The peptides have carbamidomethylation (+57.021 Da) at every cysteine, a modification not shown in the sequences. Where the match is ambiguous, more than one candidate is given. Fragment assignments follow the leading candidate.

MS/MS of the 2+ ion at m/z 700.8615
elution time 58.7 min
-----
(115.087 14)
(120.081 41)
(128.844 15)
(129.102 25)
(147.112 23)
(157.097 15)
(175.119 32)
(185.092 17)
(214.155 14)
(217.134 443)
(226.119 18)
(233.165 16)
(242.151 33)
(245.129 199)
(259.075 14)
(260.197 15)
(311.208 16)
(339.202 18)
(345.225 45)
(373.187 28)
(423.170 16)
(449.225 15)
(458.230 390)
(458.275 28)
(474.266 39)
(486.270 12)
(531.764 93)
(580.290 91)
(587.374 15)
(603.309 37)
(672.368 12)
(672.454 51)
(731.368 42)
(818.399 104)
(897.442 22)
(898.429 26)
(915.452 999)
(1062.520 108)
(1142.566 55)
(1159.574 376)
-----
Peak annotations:
imm F: 120.08
PS-CO internal: 157.10
y1: 175.12
PS internal: 185.09
a3: 214.16
PF-CO internal: 217.13
b3: 242.15
PF internal: 245.13
a4: 311.21
b4: 339.20
y3: 345.23
y8-H2O²⁺: 449.23
y8²⁺: 458.23
a5: 458.28
y4: 474.27
b5: 486.27
y9²⁺: 531.76
y10²⁺: 580.29
y5: 603.31
y6: 731.37
y7: 818.40
y8-H2O: 897.44
y8-NH3: 898.43
y8: 915.45
y9: 1062.52
y10: 1159.57
Suggested sequence: AGIPFPSQEEGLR, probability 0.99
Error: -0.8 ppm
Explained intensity: 91%
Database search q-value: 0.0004
Observed mass: 1399.708 Da
Order not shown by the fragments: A1-I3, G11-L12

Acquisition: Digestion protease: trypsin. Instrument: Orbitrap Exploris 480; fragmentation: HCD.